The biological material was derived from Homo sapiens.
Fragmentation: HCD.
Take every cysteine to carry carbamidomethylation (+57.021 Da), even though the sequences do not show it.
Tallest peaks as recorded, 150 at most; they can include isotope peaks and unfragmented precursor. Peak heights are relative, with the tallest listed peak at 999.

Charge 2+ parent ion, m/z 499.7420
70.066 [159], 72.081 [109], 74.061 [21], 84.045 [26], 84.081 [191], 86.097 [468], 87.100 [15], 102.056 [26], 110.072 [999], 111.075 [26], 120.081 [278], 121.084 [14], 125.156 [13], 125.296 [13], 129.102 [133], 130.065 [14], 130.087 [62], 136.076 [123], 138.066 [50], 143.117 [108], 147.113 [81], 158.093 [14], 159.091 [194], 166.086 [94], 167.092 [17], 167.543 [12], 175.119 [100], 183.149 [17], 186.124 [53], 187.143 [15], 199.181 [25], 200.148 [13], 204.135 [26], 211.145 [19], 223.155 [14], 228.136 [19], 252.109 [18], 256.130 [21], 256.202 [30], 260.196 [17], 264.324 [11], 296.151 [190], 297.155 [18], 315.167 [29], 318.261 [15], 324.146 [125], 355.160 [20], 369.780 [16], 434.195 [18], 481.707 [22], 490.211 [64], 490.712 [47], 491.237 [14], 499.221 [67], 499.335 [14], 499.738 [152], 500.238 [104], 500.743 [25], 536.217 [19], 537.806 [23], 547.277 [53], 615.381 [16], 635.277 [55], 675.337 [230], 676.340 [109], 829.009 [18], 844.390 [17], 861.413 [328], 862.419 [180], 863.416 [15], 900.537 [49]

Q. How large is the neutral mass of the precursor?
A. With 1.00728 as the proton mass, (m/z − 1.00728) × 2 = 997.469 Da.

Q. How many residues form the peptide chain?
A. 8 amino acid residues.

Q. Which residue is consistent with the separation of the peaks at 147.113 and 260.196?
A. The observed gap, 113.083, agrees with the residue mass of leucine or isoleucine (L/I), 113.084.

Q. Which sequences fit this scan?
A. HWQGDN(deam)IK (85%)

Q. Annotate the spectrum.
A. 110.072 immonium H | 86.097 immonium L/I | 861.413 y7 | 675.337 y6 | 159.091 immonium W | 84.081 immonium K-NH3 | 296.151 a2 | 862.419 y7 M+1 | 499.738 p 2+ | 129.102 y1-H2O | 324.146 b2 | 676.340 y6 M+1 | 500.238 p 2+ M+1 | 147.113 y1 | 130.087 y1-NH3 | 547.277 y5 | 84.045 immonium Q-NH3 | 111.075 immonium H M+1 | 500.743 p 2+ M+2 | 434.195 b3-H2O | 297.155 a2 M+1 | 260.196 y2 | 844.390 y7-NH3 | 87.100 immonium L/I M+1 | 863.416 y7 M+2

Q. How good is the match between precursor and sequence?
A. Using the theoretical m/z of 499.7381, one obtains an error of +7.7 ppm.

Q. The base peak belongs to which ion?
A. Peak at m/z 110.072, assigned immonium H: the immonium ion of histidine.

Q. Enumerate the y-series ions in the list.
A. y1, y2, y5, y6 and y7.

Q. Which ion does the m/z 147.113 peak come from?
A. Peak m/z 147.113 -> y1: the last residue (K), charge 1+.